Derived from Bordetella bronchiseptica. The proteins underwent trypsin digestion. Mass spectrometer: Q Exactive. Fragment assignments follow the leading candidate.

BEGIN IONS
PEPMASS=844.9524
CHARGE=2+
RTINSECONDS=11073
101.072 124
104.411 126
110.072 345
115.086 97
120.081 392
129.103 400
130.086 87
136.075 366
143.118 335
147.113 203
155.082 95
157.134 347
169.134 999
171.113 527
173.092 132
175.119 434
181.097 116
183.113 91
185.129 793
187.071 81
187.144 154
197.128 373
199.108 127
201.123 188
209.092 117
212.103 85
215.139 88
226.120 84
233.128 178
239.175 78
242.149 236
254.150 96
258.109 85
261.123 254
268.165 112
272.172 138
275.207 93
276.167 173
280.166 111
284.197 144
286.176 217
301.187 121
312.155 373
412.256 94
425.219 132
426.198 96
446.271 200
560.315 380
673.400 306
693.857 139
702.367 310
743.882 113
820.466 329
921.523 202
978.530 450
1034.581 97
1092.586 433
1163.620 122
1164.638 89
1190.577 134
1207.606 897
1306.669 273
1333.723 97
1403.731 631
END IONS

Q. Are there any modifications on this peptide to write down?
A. No reportable modification.

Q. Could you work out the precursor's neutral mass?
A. Using (m/z − 1.00728) × 2, the mass is 1687.890 Da.

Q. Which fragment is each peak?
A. y1 at 175.119, y2 at 276.167, y4 at 446.271, y5 at 560.315, y6 at 673.400, y7 at 820.466, y8 at 921.523, y9 at 978.530, y10 at 1092.586, y11 at 1207.606, y12 at 1306.669, y13 at 1403.731, y13(2+) at 702.367, b2 at 185.129, b3 at 286.176, y11-17 at 1190.577, y13-17(2+) at 693.857, y14-18(2+) at 743.882, b3-18 at 268.165, a2 at 157.134, internal GI-28 at 143.118, internal AT-18 at 155.082, internal PV-28 at 169.134, internal GI at 171.113, internal AT at 173.092, internal TP-18 at 181.097, internal IT-28 at 187.144, internal PV at 197.128, internal TP at 199.108, internal IT at 215.139, internal PVD at 312.155, internal PVDN at 426.198, Imm-F at 120.081

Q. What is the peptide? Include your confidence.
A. IATPVDNGTFLNGITR
Estimated probability: 99%

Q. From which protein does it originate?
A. branched-chain-amino-acid transaminase (L490_3571, A0ABR4RM64), residues 193 to 208.